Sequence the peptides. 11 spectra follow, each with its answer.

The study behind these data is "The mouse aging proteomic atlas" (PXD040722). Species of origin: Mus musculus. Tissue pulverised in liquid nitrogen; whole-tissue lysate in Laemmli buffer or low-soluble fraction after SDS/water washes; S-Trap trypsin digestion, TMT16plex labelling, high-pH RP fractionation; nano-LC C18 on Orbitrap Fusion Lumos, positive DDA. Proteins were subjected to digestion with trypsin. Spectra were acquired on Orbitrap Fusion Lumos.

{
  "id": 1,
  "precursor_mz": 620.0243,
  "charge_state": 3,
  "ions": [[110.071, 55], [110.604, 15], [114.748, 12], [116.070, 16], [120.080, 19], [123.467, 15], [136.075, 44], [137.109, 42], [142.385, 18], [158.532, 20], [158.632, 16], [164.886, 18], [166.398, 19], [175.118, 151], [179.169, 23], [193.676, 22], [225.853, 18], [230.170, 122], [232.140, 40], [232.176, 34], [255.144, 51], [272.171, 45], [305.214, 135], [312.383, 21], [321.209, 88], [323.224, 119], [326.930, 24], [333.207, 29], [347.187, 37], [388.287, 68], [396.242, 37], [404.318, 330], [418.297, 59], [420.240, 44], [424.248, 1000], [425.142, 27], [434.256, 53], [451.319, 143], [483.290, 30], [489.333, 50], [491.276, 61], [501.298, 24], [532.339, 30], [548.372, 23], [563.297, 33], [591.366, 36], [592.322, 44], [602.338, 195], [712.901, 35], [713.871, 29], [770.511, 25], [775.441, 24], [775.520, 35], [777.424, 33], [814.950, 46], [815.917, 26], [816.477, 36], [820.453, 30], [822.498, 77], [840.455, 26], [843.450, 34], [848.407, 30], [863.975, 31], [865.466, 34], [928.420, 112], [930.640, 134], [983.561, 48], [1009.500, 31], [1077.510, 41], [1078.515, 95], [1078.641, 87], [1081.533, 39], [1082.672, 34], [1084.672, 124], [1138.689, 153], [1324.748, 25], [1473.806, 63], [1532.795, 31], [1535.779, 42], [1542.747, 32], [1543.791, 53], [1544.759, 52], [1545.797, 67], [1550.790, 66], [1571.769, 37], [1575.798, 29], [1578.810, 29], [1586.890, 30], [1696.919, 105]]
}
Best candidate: (tmtpro)-EEYSDLK(tmtpro)LPR [90%]
Peak annotations:
imm Y: 136.075
y1: 175.118
y2-NH3: 255.144
y2: 272.171
whole tag: 305.214
b1: 434.256
b2: 563.297
y9(2+): 712.901
b5: 928.420
y5: 930.640
b7: 1473.806
b8: 1586.890

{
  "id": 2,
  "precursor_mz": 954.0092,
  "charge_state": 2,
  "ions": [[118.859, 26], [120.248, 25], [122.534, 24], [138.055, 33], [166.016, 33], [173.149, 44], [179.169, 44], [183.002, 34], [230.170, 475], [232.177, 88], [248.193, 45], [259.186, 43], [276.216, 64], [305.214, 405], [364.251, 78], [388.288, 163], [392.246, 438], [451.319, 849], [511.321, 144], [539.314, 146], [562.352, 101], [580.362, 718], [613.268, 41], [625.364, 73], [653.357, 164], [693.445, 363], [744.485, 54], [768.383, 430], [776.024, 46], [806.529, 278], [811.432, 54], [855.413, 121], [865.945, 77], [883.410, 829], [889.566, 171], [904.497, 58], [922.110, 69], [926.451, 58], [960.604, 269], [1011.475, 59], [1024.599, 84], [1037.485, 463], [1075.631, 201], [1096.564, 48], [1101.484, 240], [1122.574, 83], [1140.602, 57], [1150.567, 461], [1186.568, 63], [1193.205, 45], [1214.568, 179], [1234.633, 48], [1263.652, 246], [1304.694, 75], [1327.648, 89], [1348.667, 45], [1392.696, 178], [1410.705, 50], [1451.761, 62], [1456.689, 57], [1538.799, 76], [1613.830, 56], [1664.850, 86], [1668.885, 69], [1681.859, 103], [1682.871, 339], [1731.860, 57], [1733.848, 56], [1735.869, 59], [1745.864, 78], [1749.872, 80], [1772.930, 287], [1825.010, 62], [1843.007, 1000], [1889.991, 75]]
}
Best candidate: (tmtpro)-SFNDDAM(ox)LIEK(tmtpro) [99%]
Peak annotations:
whole tag: 305.214
a1: 364.251
b1: 392.246
y1: 451.319
a2: 511.321
b2: 539.314
y2-H2O: 562.352
y2: 580.362
a3: 625.364
b3: 653.357
y3: 693.445
b4: 768.383
y4: 806.529
a5: 855.413
b5: 883.410
y5-CH4SO: 889.566
y6-CH4SO: 960.604
y6: 1024.599
b7-CH4SO: 1037.485
y7-CH4SO: 1075.631
b7: 1101.484
b8-CH4SO: 1150.567
a8: 1186.568
b8: 1214.568
b9-CH4SO: 1263.652
y9-CH4SO: 1304.694
b9: 1327.648
b10-CH4SO: 1392.696
y10-CH4SO: 1451.761
b10: 1456.689

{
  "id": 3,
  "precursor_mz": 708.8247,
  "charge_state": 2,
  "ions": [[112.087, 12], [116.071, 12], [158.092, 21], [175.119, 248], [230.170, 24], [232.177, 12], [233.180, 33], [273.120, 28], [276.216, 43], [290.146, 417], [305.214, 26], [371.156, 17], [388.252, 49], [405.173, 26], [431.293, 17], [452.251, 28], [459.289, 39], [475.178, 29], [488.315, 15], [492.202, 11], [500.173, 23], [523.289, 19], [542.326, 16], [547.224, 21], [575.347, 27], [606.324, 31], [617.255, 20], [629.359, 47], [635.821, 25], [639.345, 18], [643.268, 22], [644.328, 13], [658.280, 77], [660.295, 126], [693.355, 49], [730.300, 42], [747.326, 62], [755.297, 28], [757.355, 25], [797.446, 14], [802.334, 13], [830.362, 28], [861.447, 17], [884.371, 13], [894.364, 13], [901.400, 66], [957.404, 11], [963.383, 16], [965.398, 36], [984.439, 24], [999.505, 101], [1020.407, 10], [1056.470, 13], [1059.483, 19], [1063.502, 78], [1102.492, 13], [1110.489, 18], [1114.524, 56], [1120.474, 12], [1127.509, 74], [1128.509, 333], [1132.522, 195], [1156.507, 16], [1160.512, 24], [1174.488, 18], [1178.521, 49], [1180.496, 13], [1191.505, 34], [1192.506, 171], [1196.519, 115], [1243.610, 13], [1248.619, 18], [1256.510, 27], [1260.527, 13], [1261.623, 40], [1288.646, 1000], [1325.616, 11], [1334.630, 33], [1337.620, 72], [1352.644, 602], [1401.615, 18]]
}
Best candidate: (tmtpro)-M(ox)AM(ox)SPASDDR [99%]
Peak annotations:
imm R-NH3: 112.087
y1-NH3: 158.092
y1: 175.119
y2-NH3: 273.120
y2: 290.146
whole tag: 305.214
int(PASD): 371.156
y3: 405.173
b1: 452.251
b2-CH4SO: 459.289
y4-NH3: 475.178
y4: 492.202
b2: 523.289
b3-CH4SO: 606.324
y6-NH3: 643.268
y6: 660.295
b4-CH4SO: 693.355
y7-NH3: 730.300
y7: 747.326
b4: 757.355
y8-CH4SO: 830.362
b6-CH4SO: 861.447
y8: 894.364
y9-CH4SO: 901.400
y9: 965.398
b8-CH4SO: 1063.502
b8: 1127.509

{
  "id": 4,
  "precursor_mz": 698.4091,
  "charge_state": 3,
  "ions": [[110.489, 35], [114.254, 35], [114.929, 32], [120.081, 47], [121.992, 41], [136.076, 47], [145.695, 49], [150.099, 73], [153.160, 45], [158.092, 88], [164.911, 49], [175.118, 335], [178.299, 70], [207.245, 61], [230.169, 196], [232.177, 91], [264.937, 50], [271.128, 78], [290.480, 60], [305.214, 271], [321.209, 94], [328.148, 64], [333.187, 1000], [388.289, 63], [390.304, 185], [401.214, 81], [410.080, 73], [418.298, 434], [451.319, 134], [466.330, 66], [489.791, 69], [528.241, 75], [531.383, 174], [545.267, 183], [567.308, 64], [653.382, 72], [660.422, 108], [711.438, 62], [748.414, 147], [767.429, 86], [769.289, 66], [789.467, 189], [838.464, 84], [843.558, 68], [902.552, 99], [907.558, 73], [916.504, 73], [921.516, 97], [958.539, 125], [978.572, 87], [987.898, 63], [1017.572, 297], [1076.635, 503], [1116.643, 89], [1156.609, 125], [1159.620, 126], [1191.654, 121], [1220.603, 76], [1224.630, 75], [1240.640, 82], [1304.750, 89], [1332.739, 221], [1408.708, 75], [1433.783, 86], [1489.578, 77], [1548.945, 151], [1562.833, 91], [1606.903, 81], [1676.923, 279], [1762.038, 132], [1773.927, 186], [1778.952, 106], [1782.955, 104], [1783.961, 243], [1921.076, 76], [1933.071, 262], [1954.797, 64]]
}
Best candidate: (tmtpro)-IIEELDVK(tmtpro)PDGTR [99%]
Peak annotations:
y1-NH3: 158.092
y1: 175.118
whole tag: 305.214
y3: 333.187
a1: 390.304
b1: 418.298
y5-NH3: 528.241
b2: 531.383
y5: 545.267
b3: 660.422
b4: 789.467
y12(2+): 838.464
b5: 902.552
b6: 1017.572
y7: 1076.635
b7: 1116.643
y8: 1191.654
y9: 1304.750
y10: 1433.783
b8: 1548.945
y11: 1562.833

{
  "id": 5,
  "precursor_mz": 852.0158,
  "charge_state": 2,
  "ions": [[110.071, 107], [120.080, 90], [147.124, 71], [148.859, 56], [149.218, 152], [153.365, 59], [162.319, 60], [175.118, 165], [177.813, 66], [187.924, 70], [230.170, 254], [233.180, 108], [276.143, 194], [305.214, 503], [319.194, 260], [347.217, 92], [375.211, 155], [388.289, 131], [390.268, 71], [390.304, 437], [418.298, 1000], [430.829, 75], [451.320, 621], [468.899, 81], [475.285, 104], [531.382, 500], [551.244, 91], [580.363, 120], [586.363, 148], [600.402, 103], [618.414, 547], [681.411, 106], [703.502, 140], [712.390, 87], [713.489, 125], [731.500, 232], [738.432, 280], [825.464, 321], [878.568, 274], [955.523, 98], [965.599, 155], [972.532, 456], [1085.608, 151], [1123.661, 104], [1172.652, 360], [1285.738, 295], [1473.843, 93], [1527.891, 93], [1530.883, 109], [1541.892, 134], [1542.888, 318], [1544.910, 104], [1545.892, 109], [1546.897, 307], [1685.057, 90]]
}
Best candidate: (tmtpro)-IISIFSGTEK(tmtpro) [99%]
Peak annotations:
imm F: 120.080
whole tag: 305.214
a1: 390.304
b1: 418.298
y1: 451.320
b2: 531.382
y2: 580.363
b3-H2O: 600.402
b3: 618.414
y3: 681.411
a4: 703.502
b4-H2O: 713.489
b4: 731.500
y4: 738.432
y5: 825.464
b5: 878.568
b6: 965.599
y6: 972.532
y7: 1085.608
b8: 1123.661
y8: 1172.652
y9: 1285.738

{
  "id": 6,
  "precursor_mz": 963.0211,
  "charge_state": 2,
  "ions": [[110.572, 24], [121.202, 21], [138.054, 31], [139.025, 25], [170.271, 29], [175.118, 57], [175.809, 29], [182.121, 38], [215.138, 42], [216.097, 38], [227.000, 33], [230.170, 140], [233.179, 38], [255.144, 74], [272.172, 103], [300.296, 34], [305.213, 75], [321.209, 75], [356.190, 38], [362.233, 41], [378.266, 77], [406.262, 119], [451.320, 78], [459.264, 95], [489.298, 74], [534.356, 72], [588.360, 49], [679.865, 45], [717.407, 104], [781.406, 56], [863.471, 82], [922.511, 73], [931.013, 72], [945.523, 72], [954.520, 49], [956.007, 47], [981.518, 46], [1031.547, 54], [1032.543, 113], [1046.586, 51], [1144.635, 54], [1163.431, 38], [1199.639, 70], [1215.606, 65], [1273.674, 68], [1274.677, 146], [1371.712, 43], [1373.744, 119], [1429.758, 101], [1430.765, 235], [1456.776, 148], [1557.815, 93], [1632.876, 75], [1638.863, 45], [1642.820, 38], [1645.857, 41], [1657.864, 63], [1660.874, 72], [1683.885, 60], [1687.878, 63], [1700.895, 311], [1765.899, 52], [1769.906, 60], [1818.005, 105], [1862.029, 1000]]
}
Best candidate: (tmtpro)-TM(ox)VELSQTQTLTPR [90%]
Peak annotations:
y1: 175.118
y2-NH3: 255.144
y2: 272.172
whole tag: 305.213
y3-NH3: 356.190
a1: 378.266
b1: 406.262
b2-CH4SO: 489.298
b4-CH4SO: 717.407
b4: 781.406
b6: 981.518
y9: 1031.547
y10: 1144.635
y11: 1273.674

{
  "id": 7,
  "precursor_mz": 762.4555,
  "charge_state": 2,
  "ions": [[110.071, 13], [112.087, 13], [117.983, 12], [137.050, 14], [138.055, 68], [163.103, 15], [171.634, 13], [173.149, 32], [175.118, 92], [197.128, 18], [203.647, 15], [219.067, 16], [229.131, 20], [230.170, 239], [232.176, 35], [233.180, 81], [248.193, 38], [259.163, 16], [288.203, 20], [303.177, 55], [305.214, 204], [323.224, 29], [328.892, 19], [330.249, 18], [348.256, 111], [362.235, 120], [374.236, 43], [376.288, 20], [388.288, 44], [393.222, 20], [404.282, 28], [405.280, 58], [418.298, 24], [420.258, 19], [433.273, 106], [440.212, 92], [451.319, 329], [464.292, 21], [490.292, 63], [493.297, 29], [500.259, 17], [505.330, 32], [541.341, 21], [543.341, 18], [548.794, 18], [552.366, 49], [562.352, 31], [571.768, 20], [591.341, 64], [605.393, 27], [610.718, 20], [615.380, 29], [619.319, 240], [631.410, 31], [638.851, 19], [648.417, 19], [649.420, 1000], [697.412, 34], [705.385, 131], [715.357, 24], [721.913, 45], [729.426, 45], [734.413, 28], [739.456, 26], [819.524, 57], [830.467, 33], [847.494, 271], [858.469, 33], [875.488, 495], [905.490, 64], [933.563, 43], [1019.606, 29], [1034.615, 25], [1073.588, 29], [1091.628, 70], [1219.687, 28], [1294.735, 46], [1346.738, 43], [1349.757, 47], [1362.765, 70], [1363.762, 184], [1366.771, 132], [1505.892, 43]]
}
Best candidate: (tmtpro)-GAGTNGLPTK(tmtpro) [99%]
Peak annotations:
whole tag: 305.214
b1: 362.235
a2: 405.280
b2: 433.273
y1: 451.319
b3: 490.292
y2: 552.366
b4: 591.341
y3-H2O: 631.410
y3: 649.420
b5: 705.385
y5: 819.524
a7: 847.494
b7-NH3: 858.469
b7: 875.488
y6: 933.563
y7: 1034.615
b9: 1073.588
y8: 1091.628

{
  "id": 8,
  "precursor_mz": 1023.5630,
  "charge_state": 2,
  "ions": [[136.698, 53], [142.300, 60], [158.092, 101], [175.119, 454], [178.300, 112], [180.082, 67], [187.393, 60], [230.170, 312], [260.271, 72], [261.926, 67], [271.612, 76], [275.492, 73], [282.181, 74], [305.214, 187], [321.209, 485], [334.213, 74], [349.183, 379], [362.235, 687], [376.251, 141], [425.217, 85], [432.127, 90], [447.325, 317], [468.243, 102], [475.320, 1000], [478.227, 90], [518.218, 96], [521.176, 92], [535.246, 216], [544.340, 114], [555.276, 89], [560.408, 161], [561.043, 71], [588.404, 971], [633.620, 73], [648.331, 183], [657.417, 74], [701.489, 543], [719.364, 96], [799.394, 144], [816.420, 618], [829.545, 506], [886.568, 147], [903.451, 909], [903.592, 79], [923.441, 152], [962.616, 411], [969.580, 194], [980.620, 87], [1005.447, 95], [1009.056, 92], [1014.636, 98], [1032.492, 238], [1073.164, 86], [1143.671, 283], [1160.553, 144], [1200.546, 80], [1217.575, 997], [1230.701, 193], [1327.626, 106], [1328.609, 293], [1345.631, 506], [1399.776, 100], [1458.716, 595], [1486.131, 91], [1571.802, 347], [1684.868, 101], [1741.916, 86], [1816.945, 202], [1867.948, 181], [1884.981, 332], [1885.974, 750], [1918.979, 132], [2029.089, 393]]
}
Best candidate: (tmtpro)-GLLLQGQESPALGESSR [99%]
Peak annotations:
y1-NH3: 158.092
y1: 175.119
int(PAL): 282.181
whole tag: 305.214
y3: 349.183
b1: 362.235
a2: 447.325
int(PALGE): 468.243
b2: 475.320
y4: 478.227
y5-NH3: 518.218
y5: 535.246
int(PALGES): 555.276
a3: 560.408
b3: 588.404
y6: 648.331
b4: 701.489
y7: 719.364
y8-NH3: 799.394
y8: 816.420
b5: 829.545
b6: 886.568
y9: 903.451
y10: 1032.492
b8: 1143.671
y11: 1160.553
y12-NH3: 1200.546
y12: 1217.575
b9: 1230.701
y13-H2O: 1327.626
y13-NH3: 1328.609
y13: 1345.631
y14: 1458.716
y15: 1571.802

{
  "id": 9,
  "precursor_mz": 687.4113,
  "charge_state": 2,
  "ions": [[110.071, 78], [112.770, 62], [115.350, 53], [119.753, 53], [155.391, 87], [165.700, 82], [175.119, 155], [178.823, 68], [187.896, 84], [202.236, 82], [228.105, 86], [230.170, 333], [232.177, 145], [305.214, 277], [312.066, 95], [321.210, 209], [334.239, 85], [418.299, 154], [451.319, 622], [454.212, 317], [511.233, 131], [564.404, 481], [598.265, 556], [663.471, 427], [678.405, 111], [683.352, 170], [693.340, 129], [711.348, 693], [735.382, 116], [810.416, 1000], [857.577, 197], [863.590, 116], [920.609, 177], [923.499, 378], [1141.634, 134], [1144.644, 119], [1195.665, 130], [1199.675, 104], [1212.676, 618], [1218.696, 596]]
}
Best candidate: [+304.2071]-C[+45.9877]GSIVLK[+304.2071] [90%]
Peak annotations:
whole tag: 305.214
y1: 451.319
b1: 454.212
b2: 511.233
y2: 564.404
b3: 598.265
y3: 663.471
precursor-H2O(2+): 678.405
a4: 683.352
b4-H2O: 693.340
b4: 711.348
b5: 810.416
y5: 863.590
y6: 920.609
b6: 923.499

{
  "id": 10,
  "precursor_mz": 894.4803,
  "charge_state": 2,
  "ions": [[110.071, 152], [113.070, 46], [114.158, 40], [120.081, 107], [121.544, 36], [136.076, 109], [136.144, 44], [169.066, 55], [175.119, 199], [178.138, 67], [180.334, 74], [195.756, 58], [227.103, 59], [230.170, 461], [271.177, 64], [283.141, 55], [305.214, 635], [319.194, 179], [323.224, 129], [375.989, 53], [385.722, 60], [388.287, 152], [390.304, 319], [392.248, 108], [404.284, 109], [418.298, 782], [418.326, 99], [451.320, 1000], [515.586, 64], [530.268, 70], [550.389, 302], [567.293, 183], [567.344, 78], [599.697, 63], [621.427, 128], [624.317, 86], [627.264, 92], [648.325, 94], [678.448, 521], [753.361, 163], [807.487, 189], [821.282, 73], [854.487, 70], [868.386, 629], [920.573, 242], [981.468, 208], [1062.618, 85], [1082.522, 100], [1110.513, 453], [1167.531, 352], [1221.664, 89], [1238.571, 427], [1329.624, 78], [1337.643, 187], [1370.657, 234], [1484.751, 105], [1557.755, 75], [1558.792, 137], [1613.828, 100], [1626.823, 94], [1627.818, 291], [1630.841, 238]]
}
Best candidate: [+304.2071]-IC[+45.9877]GEDLEGAVK[+304.2071] [90%]
Peak annotations:
whole tag: 305.214
a1: 390.304
b1: 418.298
y1: 451.320
y2: 550.389
b2: 567.293
y3: 621.427
b3: 624.317
y4: 678.448
b4: 753.361
y5: 807.487
b5: 868.386
y6: 920.573
b6: 981.468
a7: 1082.522
b7: 1110.513
b8: 1167.531
y9: 1221.664
b9: 1238.571
b10: 1337.643
y10: 1370.657

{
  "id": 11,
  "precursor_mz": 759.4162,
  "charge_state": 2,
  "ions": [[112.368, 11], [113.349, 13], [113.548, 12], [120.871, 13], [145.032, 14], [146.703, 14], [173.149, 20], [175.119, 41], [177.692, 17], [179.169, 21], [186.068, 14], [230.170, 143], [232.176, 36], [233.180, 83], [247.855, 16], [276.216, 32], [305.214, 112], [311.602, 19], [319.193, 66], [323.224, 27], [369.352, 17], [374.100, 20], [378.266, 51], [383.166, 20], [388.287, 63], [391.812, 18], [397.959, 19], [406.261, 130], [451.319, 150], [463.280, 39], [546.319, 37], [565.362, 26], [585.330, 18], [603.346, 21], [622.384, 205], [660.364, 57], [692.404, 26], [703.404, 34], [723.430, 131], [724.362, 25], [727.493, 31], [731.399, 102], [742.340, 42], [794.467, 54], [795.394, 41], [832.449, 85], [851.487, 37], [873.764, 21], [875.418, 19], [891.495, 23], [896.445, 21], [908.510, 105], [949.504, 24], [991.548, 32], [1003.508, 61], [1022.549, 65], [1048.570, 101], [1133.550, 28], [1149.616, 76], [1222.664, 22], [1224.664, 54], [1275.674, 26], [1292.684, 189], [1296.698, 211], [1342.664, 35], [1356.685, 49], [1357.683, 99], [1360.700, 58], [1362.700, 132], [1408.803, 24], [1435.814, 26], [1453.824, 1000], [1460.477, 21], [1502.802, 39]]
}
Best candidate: (tmtpro)-TGM(ox)GGATGNK(tmtpro) [99%]
Peak annotations:
whole tag: 305.214
a1: 378.266
b1: 406.261
y1: 451.319
b2: 463.280
b3-CH4SO: 546.319
y2: 565.362
b4-CH4SO: 603.346
y3: 622.384
b5-CH4SO: 660.364
y4: 723.430
b5: 724.362
b6-CH4SO: 731.399
y5: 794.467
b6: 795.394
b7-CH4SO: 832.449
y6: 851.487
b7: 896.445
y7: 908.510
y8-CH4SO: 991.548
b9-CH4SO: 1003.508
y9-CH4SO: 1048.570